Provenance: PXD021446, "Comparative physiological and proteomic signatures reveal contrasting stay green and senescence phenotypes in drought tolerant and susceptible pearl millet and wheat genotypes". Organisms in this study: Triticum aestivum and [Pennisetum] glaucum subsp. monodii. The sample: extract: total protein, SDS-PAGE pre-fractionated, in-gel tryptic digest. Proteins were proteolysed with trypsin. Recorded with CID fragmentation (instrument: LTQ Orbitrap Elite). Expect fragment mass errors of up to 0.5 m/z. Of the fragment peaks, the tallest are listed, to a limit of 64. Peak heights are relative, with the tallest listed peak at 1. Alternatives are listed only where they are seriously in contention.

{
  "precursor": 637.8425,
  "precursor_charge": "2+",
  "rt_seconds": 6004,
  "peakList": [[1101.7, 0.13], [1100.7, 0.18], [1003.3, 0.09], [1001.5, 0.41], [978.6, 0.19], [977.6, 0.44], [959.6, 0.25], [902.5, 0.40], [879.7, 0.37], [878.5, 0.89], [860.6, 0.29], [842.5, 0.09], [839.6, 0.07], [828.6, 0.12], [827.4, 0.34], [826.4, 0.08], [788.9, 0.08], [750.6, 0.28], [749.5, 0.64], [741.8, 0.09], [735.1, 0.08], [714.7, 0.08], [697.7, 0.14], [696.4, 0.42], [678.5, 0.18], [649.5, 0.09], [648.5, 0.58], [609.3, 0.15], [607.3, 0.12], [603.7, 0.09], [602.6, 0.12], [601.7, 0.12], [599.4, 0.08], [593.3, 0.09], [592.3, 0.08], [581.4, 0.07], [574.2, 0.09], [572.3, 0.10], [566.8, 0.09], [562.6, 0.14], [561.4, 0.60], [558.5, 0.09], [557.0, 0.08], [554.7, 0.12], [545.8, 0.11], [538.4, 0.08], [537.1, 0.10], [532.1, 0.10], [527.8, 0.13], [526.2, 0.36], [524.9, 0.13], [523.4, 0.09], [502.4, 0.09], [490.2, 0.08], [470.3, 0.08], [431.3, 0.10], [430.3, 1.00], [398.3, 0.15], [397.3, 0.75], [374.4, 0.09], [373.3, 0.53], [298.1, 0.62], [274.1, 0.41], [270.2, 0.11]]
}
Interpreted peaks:
274.1 → y2 +VR
373.3 → y3 +V
430.3 → y4 +G
561.4 → y5 +M
648.5 → y6 +S
749.5 → y7 +T
878.5 → y8 +E
977.6 → y9 +V
545.8 → y10++ +L
581.4 → y11++ +A
298.1 → b3 +(ac)-AAL
397.3 → b4 +V
526.2 → b5 +E
902.5 → b9
1001.5 → b10 +V
1100.7 → b11 +V
959.6 → y9-H2O
609.3 → b6-H2O
696.4 → b7-H2O
827.4 → b8-H2O
270.2 → a3
599.4 → a6
374.4 → y3 iso1
398.3 → b4 iso1
431.3 → y4 iso1
649.5 → y6 iso1
750.6 → y7 iso1
828.6 → b8-H2O iso1
879.7 → y8 iso1
978.6 → y9 iso1
1101.7 → b11 iso1
Candidate peptides:
* (ac)-AALVETSMGVVR: confident
Monoisotopic mass: 1273.6700 Da; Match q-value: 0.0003; Order not fixed by the main ion series: none